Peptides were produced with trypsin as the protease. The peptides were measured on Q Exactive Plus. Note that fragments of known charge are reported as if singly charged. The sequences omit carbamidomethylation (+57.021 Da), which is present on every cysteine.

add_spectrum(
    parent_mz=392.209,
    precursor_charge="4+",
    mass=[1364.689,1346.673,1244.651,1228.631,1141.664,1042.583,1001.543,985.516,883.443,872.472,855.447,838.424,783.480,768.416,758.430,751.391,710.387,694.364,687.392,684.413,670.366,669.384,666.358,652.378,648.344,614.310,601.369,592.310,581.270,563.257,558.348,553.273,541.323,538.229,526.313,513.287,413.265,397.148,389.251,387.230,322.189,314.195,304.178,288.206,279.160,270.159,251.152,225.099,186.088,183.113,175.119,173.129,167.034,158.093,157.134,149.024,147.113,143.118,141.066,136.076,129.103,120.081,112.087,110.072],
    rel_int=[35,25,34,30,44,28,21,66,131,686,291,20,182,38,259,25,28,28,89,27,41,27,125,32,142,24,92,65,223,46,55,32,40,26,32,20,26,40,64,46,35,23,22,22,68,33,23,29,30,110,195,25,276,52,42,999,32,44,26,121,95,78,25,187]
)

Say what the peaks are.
[(872.472, "y7"), (855.447, "y7-17"), (758.430, "y6"), (581.270, "b6"), (175.119, "y1"), (110.072, "imm. H"), (687.392, "y5"), (558.348, "y4"), (158.093, "y1-17"), (563.257, "b6-18"), (157.134, "a2"), (670.366, "y5-17"), (541.323, "y4-17"), (397.148, "internal HSDG"), (322.189, "b3"), (553.273, "a6"), (186.088, "internal NA"), (225.099, "internal HS"), (1042.583, "y9"), (669.384, "y5-18"), (413.265, "y3-17"), (112.087, "imm. R-17"), (614.310, "y11-17^2+"), (314.195, "y2-17"), (251.152, "internal IH"), (304.178, "b3-18")]

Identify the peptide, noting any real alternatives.
AIHSDGLNAEQVRR (prob. 99%)

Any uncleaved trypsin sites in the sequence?
The peptide has 1, after R13.

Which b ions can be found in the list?
b3 and b6.

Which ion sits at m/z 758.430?
You are looking at y6 at m/z 758.430, which corresponds to the last 6 residues (AEQVRR), charge 1+.